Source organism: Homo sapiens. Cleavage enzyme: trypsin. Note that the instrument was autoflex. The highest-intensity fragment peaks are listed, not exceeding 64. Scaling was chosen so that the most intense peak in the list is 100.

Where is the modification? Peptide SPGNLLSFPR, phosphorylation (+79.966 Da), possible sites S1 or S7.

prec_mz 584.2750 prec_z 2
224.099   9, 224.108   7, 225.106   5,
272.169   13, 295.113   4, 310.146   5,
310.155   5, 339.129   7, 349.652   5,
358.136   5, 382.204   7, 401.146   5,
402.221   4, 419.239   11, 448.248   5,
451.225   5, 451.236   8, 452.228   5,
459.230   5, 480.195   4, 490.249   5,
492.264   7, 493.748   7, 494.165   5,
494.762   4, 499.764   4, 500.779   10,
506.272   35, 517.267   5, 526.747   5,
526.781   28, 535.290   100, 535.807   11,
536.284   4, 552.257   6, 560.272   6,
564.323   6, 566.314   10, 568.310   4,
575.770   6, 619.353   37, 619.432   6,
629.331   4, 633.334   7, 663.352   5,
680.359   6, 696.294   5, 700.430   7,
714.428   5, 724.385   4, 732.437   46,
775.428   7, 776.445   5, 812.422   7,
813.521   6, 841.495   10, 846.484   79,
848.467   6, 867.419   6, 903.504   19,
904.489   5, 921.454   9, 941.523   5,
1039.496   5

ion(s): y5 at 619.353, y6 at 732.437 and y7 at 846.484 | fits: S1 | does not fit: S7. The site is S1: S[Phospho]PGNLLSFPR.

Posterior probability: 0.99
Assigned peaks:
224.099	b3-H3PO4
272.169	y2
382.204	internal PGNL
419.239	y3
451.225	b5-H3PO4
492.264	y9-NH3²⁺
500.779	y9²⁺
506.272	y4
535.290	p-H3PO4²⁺
575.770	p-NH3²⁺
619.353	y5
714.428	y6-H2O
732.437	y6
846.484	y7
903.504	y8